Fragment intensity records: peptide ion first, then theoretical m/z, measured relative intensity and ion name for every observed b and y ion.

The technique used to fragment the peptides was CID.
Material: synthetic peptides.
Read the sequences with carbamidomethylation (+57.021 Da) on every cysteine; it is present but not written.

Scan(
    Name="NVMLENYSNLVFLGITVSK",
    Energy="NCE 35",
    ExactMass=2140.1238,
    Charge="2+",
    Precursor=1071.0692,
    peakList=[(333.213, 20, "y3"), (345.159, 40, "b3"), (434.261, 250, "y4"), (458.243, 30, "b4"), (482.297, 10, "y9^2"), (547.345, 80, "y5"), (587.286, 70, "b5"), (595.861, 10, "y11^2"), (604.366, 470, "y6"), (701.329, 20, "b6"), (717.451, 260, "y7"), (720.909, 20, "y13^2"), (777.930, 70, "y14^2"), (842.451, 110, "y15^2"), (864.519, 1000, "y8"), (898.993, 50, "y16^2"), (951.424, 70, "b8"), (963.587, 330, "y9"), (964.514, 140, "y17^2"), (1014.048, 100, "y18^2"), (1076.671, 30, "y10"), (1178.551, 180, "b10"), (1190.714, 130, "y11"), (1277.746, 910, "y12"), (1424.688, 140, "b12"), (1440.810, 150, "y13"), (1537.772, 400, "b13"), (1554.853, 280, "y14"), (1594.793, 70, "b14"), (1683.895, 210, "y15"), (1707.877, 250, "b15"), (1796.979, 80, "y16"), (1808.925, 50, "b16"), (1907.994, 40, "b17")]
)

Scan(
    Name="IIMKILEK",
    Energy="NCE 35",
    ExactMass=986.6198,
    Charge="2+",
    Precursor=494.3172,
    peakList=[(147.113, 50, "y1"), (227.175, 260, "b2"), (243.659, 20, "b4^2"), (276.155, 50, "y2"), (300.201, 10, "b5^2"), (356.743, 30, "b6^2"), (358.216, 50, "b3"), (381.233, 250, "y6^2"), (389.239, 60, "y3"), (421.264, 30, "b7^2"), (437.775, 40, "y7^2"), (486.311, 1000, "b4"), (502.324, 60, "y4"), (599.395, 70, "b5"), (630.419, 130, "y5"), (712.479, 30, "b6"), (761.459, 500, "y6"), (841.522, 40, "b7"), (874.543, 30, "y7")]
)

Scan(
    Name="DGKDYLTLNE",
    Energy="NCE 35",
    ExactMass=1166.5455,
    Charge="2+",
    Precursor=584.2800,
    peakList=[(262.103, 430, "y2"), (301.151, 40, "b3"), (375.187, 230, "y3"), (397.190, 20, "b7^2"), (416.178, 80, "b4"), (453.732, 60, "b8^2"), (476.235, 620, "y4"), (498.256, 50, "y8^2"), (510.753, 220, "b9^2"), (526.767, 80, "y9^2"), (589.319, 30, "y5"), (692.325, 1000, "b6"), (752.383, 60, "y6"), (793.373, 470, "b7"), (867.409, 60, "y7"), (906.457, 700, "b8"), (995.504, 20, "y8"), (1020.500, 230, "b9")]
)

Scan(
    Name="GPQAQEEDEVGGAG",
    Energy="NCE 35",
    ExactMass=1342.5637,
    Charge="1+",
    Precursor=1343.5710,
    peakList=[(482.236, 50, "b5"), (611.278, 50, "b6"), (733.300, 10, "y8"), (740.321, 50, "b7"), (855.348, 210, "b8"), (862.342, 50, "y9"), (984.391, 250, "b9"), (990.401, 40, "y10"), (1061.438, 70, "y11"), (1083.459, 940, "b10"), (1140.480, 230, "b11"), (1197.502, 240, "b12"), (1268.539, 1000, "b13"), (1286.550, 20, "y13")]
)

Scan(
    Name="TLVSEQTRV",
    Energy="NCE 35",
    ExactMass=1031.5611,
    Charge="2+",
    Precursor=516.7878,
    peakList=[(215.139, 570, "b2"), (274.187, 90, "y2"), (314.207, 250, "b3"), (316.672, 10, "y5^2"), (375.235, 110, "y3"), (401.239, 90, "b4"), (409.722, 320, "y7^2"), (458.248, 1000, "b8^2"), (466.264, 30, "y8^2"), (503.294, 160, "y4"), (530.282, 30, "b5"), (632.336, 130, "y5"), (658.341, 50, "b6"), (719.368, 890, "y6"), (759.388, 40, "b7"), (818.437, 990, "y7"), (915.489, 50, "b8")]
)

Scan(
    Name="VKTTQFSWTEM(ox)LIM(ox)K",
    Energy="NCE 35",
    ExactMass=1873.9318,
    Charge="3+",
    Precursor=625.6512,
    peakList=[(228.171, 80, "b2"), (294.148, 240, "y2"), (329.218, 20, "b3"), (334.180, 20, "y5^2"), (353.200, 10, "b6^2"), (396.716, 60, "b7^2"), (398.701, 40, "y6^2"), (407.232, 270, "y3"), (430.266, 30, "b4"), (449.225, 330, "y7^2"), (489.756, 80, "b8^2"), (520.316, 250, "y4"), (540.280, 160, "b9^2"), (542.264, 290, "y8^2"), (558.325, 150, "b5"), (585.780, 190, "y9^2"), (604.801, 570, "b10^2"), (659.315, 190, "y10^2"), (667.352, 370, "y5"), (678.319, 130, "b11^2"), (705.393, 190, "b6"), (723.344, 80, "y11^2"), (734.861, 120, "b12^2"), (773.868, 40, "y12^2"), (791.403, 230, "b13^2"), (792.425, 360, "b7"), (796.394, 580, "y6"), (824.391, 220, "y13^2"), (864.920, 1000, "b14^2"), (888.439, 40, "y14^2"), (897.442, 600, "y7"), (978.504, 210, "b8"), (1079.552, 60, "b9"), (1083.521, 110, "y8"), (1170.553, 30, "y9"), (1208.595, 20, "b10")]
)

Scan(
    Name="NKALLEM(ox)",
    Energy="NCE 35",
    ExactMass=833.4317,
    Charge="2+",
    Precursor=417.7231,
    peakList=[(166.053, 230, "y1"), (243.145, 300, "b2"), (295.096, 250, "y2"), (314.182, 80, "b3"), (335.200, 40, "b6^2"), (360.702, 20, "y6^2"), (408.180, 1000, "y3"), (427.266, 680, "b4"), (521.264, 140, "y4"), (540.350, 400, "b5"), (592.301, 610, "y5"), (669.393, 350, "b6"), (720.396, 10, "y6")]
)

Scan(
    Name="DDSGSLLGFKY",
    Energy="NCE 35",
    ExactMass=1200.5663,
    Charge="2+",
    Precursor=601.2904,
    peakList=[(182.081, 340, "y1"), (231.061, 130, "b2"), (310.176, 1000, "y2"), (318.093, 60, "b3"), (370.721, 20, "y6^2"), (375.115, 30, "b4"), (457.245, 130, "y3"), (462.147, 100, "b5"), (486.263, 220, "y9^2"), (510.753, 400, "b10^2"), (514.266, 680, "y4"), (543.777, 40, "y10^2"), (575.231, 200, "b6"), (627.350, 280, "y5"), (688.315, 600, "b7"), (740.434, 60, "y6"), (745.336, 100, "b8"), (827.466, 190, "y7"), (884.488, 140, "y8"), (892.405, 940, "b9"), (971.520, 200, "y9"), (1020.500, 850, "b10")]
)

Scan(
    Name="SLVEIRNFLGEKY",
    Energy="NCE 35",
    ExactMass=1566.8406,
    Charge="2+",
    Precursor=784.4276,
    peakList=[(300.192, 30, "b3"), (310.176, 80, "y2"), (429.234, 30, "b4"), (435.721, 10, "y7^2"), (439.219, 20, "y3"), (480.269, 70, "b8^2"), (496.240, 120, "y4"), (513.772, 20, "y8^2"), (536.811, 10, "b9^2"), (565.322, 10, "b10^2"), (570.314, 80, "y9^2"), (609.324, 130, "y5"), (629.843, 20, "b11^2"), (634.835, 60, "y10^2"), (684.370, 270, "y11^2"), (693.891, 470, "b12^2"), (698.420, 80, "b6"), (740.912, 40, "y12^2"), (756.393, 200, "y6"), (812.462, 40, "b7"), (870.436, 40, "y7"), (959.531, 160, "b8"), (1026.537, 90, "y8"), (1072.615, 1000, "b9"), (1129.636, 130, "b10"), (1139.621, 70, "y9"), (1258.679, 560, "b11"), (1268.663, 60, "y10"), (1367.732, 20, "y11"), (1386.774, 20, "b12")]
)